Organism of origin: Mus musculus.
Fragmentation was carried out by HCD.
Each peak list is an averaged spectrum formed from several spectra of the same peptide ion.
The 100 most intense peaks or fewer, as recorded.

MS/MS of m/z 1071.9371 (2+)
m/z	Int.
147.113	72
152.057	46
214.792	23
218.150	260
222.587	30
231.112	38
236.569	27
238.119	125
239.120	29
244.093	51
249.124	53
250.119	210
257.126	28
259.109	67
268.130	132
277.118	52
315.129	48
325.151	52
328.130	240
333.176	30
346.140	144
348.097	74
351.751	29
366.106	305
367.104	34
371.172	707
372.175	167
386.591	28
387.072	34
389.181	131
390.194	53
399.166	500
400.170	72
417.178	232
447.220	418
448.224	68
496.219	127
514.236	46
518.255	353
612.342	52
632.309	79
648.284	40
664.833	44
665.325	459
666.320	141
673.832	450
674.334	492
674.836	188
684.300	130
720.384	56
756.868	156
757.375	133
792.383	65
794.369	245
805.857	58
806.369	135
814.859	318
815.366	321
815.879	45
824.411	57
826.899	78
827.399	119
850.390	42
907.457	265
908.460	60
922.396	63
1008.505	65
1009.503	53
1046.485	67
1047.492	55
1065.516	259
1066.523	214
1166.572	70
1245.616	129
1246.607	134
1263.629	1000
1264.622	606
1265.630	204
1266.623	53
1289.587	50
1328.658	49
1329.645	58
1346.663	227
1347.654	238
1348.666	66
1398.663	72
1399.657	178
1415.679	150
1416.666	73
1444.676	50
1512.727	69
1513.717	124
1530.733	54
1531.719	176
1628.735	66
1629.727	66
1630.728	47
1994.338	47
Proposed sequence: EFS[Phospho]APST[Phospho]PTGTLEFAGGDAK
Match probability: 0.98
Not ruled out: none found
Theoretical neutral mass: 2141.8596 Da; Stretches of unproven order: E1-F2, P5-S6
Matched peaks:
147.11	y1
218.15	y2
333.18	y3
390.19	y4
447.22	y5
518.26	y6
665.33	y7
794.37	y8
907.46	y9
1008.51	y10
1065.52	y11
1166.57	y12
1263.63	y13
632.31	y13²⁺
1444.68	y14
1628.74	y16
814.86	y16²⁺
850.39	y17²⁺
277.12	b2
648.28	y7-NH3
1245.62	y13-H2O
1246.61	y13-NH3
1346.66	y14-H3PO4
673.83	y14-H3PO4²⁺
1530.73	y16-H3PO4
805.86	y16-H2O²⁺
806.37	y16-NH3²⁺
259.11	b2-H2O
346.14	b3-H3PO4
417.18	b4-H3PO4
514.24	b5-H3PO4
249.12	a2
244.09	int. GDA
348.10	int. PST[Phospho]-H2O
366.11	int. PST[Phospho]
367.10	int. PST[Phospho] isotope
448.22	y5 isotope
666.32	y7 isotope
674.33	y14-H3PO4²⁺ isotope
674.84	y14-H3PO4²⁺ 2nd isotope
815.37	y16²⁺ isotope
815.88	y16²⁺ 2nd isotope
908.46	y9 isotope
1009.50	y10 isotope
1066.52	y11 isotope
1264.62	y13 isotope
1265.63	y13 2nd isotope
1266.62	y13 3rd isotope
1347.65	y14-H3PO4 isotope
1348.67	y14-H3PO4 2nd isotope
1629.73	y16 isotope
1630.73	y16 2nd isotope